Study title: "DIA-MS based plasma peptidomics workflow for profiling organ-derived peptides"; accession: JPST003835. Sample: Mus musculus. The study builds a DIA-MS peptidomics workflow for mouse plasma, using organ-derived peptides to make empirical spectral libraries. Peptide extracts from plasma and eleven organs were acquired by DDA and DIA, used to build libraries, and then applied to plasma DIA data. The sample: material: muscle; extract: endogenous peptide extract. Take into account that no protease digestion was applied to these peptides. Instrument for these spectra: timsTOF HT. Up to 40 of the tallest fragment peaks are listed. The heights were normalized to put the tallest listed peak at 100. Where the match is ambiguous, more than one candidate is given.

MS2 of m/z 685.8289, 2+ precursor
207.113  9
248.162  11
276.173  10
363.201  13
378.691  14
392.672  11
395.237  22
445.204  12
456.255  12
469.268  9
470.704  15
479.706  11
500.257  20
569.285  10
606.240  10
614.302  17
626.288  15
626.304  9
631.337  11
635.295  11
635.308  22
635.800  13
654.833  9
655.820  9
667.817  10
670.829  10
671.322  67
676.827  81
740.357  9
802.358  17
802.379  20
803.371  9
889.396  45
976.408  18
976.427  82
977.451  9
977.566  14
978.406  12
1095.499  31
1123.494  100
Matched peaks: y2 +KT 248.16, y3 +F 395.24, y5 +SS 569.29, b5 500.26, b7 +GG 614.30, b8 +G 671.32, b9 +M 802.36, b10 +S 889.40, b10++ 445.20, b11 +S 976.43, b12 +F 1123.49, b13++ +K 626.30, b11-H2O++ 479.71, a12 1095.50, prec-H2O++ 676.83, internal-FK 276.17, internal-SFK 363.20
Assignment: RGSQAGGGMSSFKT
Confidence: confident
Modifications: none | Elemental formula: C55H91N19O20S | Theoretical neutral mass: 1369.6408 Da | Error: +1.7 ppm | Backbone bonds with an ion: 8 of 13 | Protein match: Seminal vesicle secretory protein 5 (Svs5, P30933) | Residues: 101-114 | Measured neutral mass: 1369.643 Da | Residues whose order the peaks leave open: R1-A5